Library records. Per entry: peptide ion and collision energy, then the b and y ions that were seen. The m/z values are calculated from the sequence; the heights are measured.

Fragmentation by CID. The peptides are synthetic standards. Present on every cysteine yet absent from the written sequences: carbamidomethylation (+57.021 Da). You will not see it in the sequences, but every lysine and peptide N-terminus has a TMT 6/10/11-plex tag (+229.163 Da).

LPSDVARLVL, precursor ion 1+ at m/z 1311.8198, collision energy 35
440.307 / 20 b2, 500.355 / 20 y4
527.339 / 10 b3, 571.393 / 40 y5
642.366 / 230 b4, 670.461 / 999 y6
741.434 / 80 b5, 785.488 / 50 y7
812.472 / 70 b6, 872.520 / 10 y8
968.573 / 250 b7, 969.573 / 220 y9
1081.657 / 140 b8, 1180.725 / 330 b9

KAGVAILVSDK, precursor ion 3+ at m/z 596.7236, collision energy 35
358.247 / 50 b3++, 376.276 / 180 y1
407.781 / 100 b4++, 443.300 / 330 b5++
491.303 / 100 y2, 499.842 / 549 b6++
556.384 / 999 b7++, 578.335 / 350 y3
605.918 / 170 b8++, 649.434 / 130 b9++
677.403 / 290 y4, 706.948 / 200 b10++
790.487 / 180 y5, 814.555 / 20 b4
885.592 / 40 b5, 903.571 / 40 y6
974.608 / 30 y7, 998.676 / 30 b6
1111.760 / 10 b7

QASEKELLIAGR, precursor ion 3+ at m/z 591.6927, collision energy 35
175.119 / 40 y1, 232.140 / 20 y2
303.178 / 50 y3, 358.229 / 160 b1
416.262 / 80 y4, 429.266 / 70 b2
501.803 / 170 b5++, 516.298 / 40 b3
529.346 / 110 y5, 564.869 / 509 y8++
566.324 / 729 b6++, 622.866 / 280 b7++
629.390 / 70 y9++, 642.430 / 190 y6
645.341 / 170 b4, 672.906 / 190 y10++
679.408 / 999 b8++, 708.425 / 490 y11++
735.950 / 519 b9++, 771.472 / 380 y7
799.980 / 529 b11++, 1128.730 / 10 y8

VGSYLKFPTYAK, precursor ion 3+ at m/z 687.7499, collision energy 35
329.239 / 110 b1, 376.276 / 110 y1
386.260 / 40 b2, 404.742 / 20 y5++
447.313 / 130 y2, 473.292 / 50 b3
553.852 / 709 b6++, 610.376 / 150 y3
627.387 / 999 b7++, 636.355 / 110 b4
656.905 / 250 y7++, 675.913 / 40 b8++
711.424 / 80 y4, 713.447 / 100 y8++
726.437 / 140 b9++, 749.440 / 70 b5
794.979 / 160 y9++, 807.968 / 120 b10++
808.477 / 769 y5, 838.495 / 80 y10++
843.487 / 130 b11++, 867.006 / 539 y11++
955.545 / 230 y6, 1106.697 / 40 b6
1253.766 / 30 b7, 1312.803 / 10 y7

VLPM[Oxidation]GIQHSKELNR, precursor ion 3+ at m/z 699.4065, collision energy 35
289.162 / 38 y2, 329.239 / 423 b1
402.246 / 346 y3, 442.323 / 615 b2
444.777 / 77 y5++, 488.293 / 154 y6++
531.289 / 845 y4, 539.375 / 77 b3
556.822 / 384 y7++, 561.321 / 154 b8++
604.837 / 77 b9++, 620.852 / 423 y8++
677.394 / 230 y9++, 686.411 / 77 b4
705.904 / 115 y10++, 743.432 / 115 b5
779.422 / 77 y11++, 783.466 / 999 b10++
827.948 / 960 y12++, 847.987 / 461 b11++
856.516 / 115 b6, 884.490 / 845 y13++
888.546 / 115 y5, 904.529 / 38 b12++
961.550 / 960 b13++, 975.578 / 192 y6
984.575 / 154 b7, 1112.637 / 115 y7
1121.634 / 38 b8, 1208.666 / 38 b9
1240.696 / 307 y8

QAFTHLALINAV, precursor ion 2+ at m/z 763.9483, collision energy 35
416.250 / 10 y4, 464.266 / 110 b6++
499.785 / 430 b7++, 529.334 / 10 y5
556.327 / 619 b8++, 576.334 / 20 b3
600.372 / 10 y6, 612.869 / 310 b9++
669.890 / 310 b10++, 677.382 / 20 b4
705.409 / 999 b11++, 713.456 / 40 y7
814.441 / 60 b5, 927.525 / 70 b6
998.562 / 80 b7, 1111.646 / 60 b8
1224.730 / 30 b9

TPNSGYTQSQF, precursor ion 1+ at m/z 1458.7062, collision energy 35
542.314 / 50 b3, 610.283 / 20 y5
629.346 / 90 b4, 686.367 / 100 b5
773.346 / 10 y6, 849.430 / 280 b6
917.400 / 30 y8, 950.478 / 200 b7
1031.443 / 10 y9, 1078.537 / 539 b8
1128.496 / 999 y10, 1165.569 / 290 b9
1293.627 / 609 b10